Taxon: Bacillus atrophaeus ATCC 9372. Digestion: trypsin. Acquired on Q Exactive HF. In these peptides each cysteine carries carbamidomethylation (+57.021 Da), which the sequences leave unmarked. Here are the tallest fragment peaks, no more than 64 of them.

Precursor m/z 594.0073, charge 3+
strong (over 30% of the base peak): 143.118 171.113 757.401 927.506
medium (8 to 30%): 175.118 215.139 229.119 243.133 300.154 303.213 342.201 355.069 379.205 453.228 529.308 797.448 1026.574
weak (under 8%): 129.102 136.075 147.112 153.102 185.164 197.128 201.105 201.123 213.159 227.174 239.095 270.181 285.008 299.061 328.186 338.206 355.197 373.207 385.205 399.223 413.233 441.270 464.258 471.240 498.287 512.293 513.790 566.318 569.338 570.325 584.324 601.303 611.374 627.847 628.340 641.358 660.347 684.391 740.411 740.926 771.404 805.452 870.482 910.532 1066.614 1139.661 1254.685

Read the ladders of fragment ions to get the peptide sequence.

Since the precursor at m/z 594.0073 has charge 3+, its neutral mass is 1779.000 Da.

y ions read from the C-terminal end; the starting point is water plus a proton (19.018):
y1 175.118: +156.100 = R
y2 303.213: +128.095 = K
y4 529.308: +226.095 = possibly E + P (order not shown)
y5 660.347: +131.039 = M
y6 757.401: +97.054 = P
y7 870.482: +113.081 = L/I
y8 927.506: +57.024 = G
y9 1026.574: +99.068 = V
y10 1139.661: +113.087 = L/I
y11 1254.685: +115.024 = D
Last y -> MH+ (whole peptide): 525.32 = an unresolved gap

b ladder, starting at 1.007 for a proton, read from the N-terminus:
b2 171.113: +170.106 = possibly A + V, or G + L/I (order not shown)
b3 300.154: +129.041 = E
b4 413.233: +113.079 = L/I
b? 910.532: +497.299 = an unresolved gap

Across the two ladders, b 413.233 to the complement of y 1254.685: 113.10 = L/I

The steps fix <gap 170.106>ELLDLVGLPM<gap 226.095>KR, where a mass stands for residues that they leave open. L is written for L/I.

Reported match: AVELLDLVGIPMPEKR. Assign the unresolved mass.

170.106 = AV (calculated 170.106)
226.095 = PE (calculated 226.095)
Its calculated mass is 1778.996 Da, and the precursor gives 1779.000.

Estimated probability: 0.99
Assigned peaks: a_2+ (143.118), b_2-H2O+ (153.102), b_2+ (171.113), y_1+ (175.118), int(LV-CO) (185.164), int(VE-CO) (201.123), int(LV) (213.159), int(EL-CO) (215.139), int(LL) (227.174), int(VE) (229.119), int(EL) (243.133), int(LVG) (270.181), b_3+ (300.154), y_2+ (303.213), int(DLV) (328.186), int(VEL) (342.201), int(PEK) (355.197), y_6++ (379.205), int(DLVG) (385.205), b_4+ (413.233), int(LDLV) (441.270), y_8++ (464.258), int(ELLD) (471.240), y_9++ (513.790), y_4+ (529.308), y_15+++ (570.325), y_11++ (627.847), y_5+ (660.347), y_12++ (684.391), y_13++ (740.926), y_6+ (757.401), y_14++ (805.452), y_7+ (870.482), b_9+ (910.532), y_8+ (927.506), y_9+ (1026.574), y_10+ (1139.661), y_11+ (1254.685)